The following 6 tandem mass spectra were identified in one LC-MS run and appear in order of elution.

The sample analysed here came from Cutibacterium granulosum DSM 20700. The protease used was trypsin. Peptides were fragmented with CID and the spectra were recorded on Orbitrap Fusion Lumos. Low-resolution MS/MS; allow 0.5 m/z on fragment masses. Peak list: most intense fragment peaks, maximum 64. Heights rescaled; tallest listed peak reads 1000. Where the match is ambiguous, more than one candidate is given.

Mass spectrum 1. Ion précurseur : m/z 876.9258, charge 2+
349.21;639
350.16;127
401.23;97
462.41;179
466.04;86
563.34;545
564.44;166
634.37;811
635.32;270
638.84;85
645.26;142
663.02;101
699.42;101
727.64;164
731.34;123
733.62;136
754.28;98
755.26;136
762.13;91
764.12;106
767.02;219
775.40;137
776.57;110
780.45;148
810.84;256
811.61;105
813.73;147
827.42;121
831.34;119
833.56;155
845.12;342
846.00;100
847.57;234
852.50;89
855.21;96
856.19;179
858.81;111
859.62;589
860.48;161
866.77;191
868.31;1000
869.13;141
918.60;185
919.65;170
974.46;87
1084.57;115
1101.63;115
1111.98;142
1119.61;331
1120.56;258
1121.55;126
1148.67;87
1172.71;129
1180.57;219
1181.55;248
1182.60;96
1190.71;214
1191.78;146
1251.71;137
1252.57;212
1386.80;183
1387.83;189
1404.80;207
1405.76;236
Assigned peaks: 349.21: y3, 350.16: y3 13C, 401.23: b4, 462.41: y4, 563.34: y5, 564.44: y5 13C, 634.37: y6, 635.32: y6 13C, 727.64: y14^2, 733.62: y7, 847.57: y8, 868.31: precursor-18^2, 918.60: y9, 1101.63: b11-18, 1119.61: b11, 1120.56: b11 13C, 1172.71: b12-18, 1180.57: y11, 1190.71: b12, 1191.78: b12 13C, 1251.71: y12, 1386.80: b14-18, 1387.83: b14-17, 1404.80: b14
Call: AVETTADM[+15.9949]ANVATISSR (99%)
Modifications: oxidation on M8
Intensity explained: 52%

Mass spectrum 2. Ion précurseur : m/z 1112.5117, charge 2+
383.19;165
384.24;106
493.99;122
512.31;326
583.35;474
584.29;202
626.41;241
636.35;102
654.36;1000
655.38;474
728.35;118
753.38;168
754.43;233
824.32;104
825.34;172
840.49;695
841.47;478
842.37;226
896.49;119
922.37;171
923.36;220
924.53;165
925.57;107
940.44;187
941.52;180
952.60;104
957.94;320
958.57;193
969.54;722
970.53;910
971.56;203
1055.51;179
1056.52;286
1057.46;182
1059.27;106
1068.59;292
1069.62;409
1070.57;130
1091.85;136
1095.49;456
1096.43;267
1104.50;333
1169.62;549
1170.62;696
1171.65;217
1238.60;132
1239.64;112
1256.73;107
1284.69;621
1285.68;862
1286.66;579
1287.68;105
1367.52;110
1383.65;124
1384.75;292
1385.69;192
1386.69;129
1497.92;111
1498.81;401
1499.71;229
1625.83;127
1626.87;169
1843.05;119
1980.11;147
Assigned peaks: 383.19: y3, 512.31: y4, 583.35: y5, 584.29: y5 13C, 636.35: y6-18, 654.36: y6, 655.38: y6 13C, 753.38: y7, 824.32: b7-17, 840.49: y8, 922.37: b8-18, 923.36: b8-17, 924.53: b8-17 13C, 940.44: b8, 957.94: y18^2, 969.54: y9, 1055.51: b9, 1068.59: y10, 1169.62: y11, 1238.60: b11-17, 1239.64: b11-17 13C, 1284.69: y12, 1367.52: b12-17, 1383.65: y13, 1384.75: b12, 1385.69: b12 13C, 1497.92: y14, 1625.83: y15
Call: FYAGC[+57.0215]QNVDTVESVAAEHAR (99%)
Modifications: carbamidomethylation on C5
Intensity explained: 47%

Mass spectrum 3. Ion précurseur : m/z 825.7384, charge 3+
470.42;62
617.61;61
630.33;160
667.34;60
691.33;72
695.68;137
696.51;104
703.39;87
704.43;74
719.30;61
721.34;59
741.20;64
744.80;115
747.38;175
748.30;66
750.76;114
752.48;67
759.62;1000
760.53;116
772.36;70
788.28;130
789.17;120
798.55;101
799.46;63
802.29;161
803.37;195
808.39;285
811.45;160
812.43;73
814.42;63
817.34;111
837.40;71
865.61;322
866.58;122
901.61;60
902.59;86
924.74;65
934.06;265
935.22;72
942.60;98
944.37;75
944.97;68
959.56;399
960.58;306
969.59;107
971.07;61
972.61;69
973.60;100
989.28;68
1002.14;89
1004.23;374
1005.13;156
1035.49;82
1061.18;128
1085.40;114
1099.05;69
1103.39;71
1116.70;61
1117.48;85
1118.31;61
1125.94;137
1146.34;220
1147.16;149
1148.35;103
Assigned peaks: 695.68: b13^2, 703.39: y6, 802.29: y7, 934.06: b9, 935.22: b9 13C, 1085.40: y10
Call: GQSSNDTFPTAM[+15.9949]HIAVVTAINER (90%)
Modifications: oxidation on M12
Intensity explained: 10%

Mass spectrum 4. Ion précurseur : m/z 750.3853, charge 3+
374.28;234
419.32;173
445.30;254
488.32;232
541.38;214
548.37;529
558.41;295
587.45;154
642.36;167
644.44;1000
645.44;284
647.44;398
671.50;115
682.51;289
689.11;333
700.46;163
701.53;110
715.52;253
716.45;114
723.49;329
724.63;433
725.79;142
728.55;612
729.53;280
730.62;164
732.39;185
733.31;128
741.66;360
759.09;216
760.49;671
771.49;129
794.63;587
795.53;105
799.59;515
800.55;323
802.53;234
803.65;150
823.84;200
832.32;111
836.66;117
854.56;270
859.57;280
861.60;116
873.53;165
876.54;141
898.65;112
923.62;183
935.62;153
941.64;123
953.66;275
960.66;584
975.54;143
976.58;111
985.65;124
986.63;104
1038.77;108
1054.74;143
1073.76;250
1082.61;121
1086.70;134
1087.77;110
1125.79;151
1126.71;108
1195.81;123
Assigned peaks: 488.32: y4, 587.45: y5, 644.44: y6, 645.44: y6 13C, 689.11: b14^2, 715.52: y7, 716.45: y7 13C, 724.63: b15^2, 794.63: b17-18^2, 802.53: y8, 873.53: y9, 876.54: b9, 975.54: b10, 976.58: b10 13C
Call: ASGEFLEAAVC[+57.0215]AGLASAGVDVVR (90%)
Modifications: carbamidomethylation on C11
Intensity explained: 27%

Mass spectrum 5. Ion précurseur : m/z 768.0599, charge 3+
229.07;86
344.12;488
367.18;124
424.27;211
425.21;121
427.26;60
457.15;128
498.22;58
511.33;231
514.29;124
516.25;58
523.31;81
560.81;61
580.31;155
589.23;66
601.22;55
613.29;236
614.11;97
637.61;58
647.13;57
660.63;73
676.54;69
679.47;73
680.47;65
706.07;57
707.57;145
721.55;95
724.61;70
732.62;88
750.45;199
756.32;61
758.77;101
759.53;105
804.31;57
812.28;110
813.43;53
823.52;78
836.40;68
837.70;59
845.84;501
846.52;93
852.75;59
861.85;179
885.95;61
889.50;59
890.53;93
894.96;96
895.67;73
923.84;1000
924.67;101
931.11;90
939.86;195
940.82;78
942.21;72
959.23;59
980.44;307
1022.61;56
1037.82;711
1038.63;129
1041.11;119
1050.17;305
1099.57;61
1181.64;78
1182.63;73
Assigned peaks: 229.07: b2, 344.12: b3, 457.15: b4, 514.29: b5, 613.29: b6, 614.11: b6 13C, 707.57: y13^2, 836.40: y15-18^2, 845.84: y15^2, 885.95: y16-18^2, 889.50: b8, 894.96: y16^2, 923.84: y17^2, 980.44: y18^2, 1037.82: y19^2, 1041.11: b19-18^2, 1050.17: b19^2
Call: DLDLGVYLLQETDSHGKVDGK (90%)
Modifications: none
Intensity explained: 51%

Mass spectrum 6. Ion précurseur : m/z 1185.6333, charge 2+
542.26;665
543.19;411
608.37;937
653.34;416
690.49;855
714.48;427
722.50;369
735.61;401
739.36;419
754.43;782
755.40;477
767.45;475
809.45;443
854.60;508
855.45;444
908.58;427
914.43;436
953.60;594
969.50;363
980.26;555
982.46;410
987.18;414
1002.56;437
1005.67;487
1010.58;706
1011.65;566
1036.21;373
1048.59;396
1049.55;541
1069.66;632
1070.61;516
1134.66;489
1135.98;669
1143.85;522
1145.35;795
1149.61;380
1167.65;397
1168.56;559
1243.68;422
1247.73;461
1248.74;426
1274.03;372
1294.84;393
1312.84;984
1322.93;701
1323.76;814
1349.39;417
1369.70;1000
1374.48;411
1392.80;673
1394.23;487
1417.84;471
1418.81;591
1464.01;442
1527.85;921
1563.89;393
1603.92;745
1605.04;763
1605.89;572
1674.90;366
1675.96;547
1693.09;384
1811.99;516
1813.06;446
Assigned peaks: 690.49: y6, 767.45: b8, 953.60: b9, 1005.67: y9, 1010.58: b10, 1011.65: b10 13C, 1134.66: y10, 1247.73: y11, 1248.74: y11 13C, 1417.84: y13, 1603.92: y14, 1605.04: y14 13C, 1674.90: y15, 1811.99: y16, 1813.06: y16 13C
Call: AGFIGIHAWGILESIDVLTMAR (90%)
Modifications: none
Intensity explained: 24%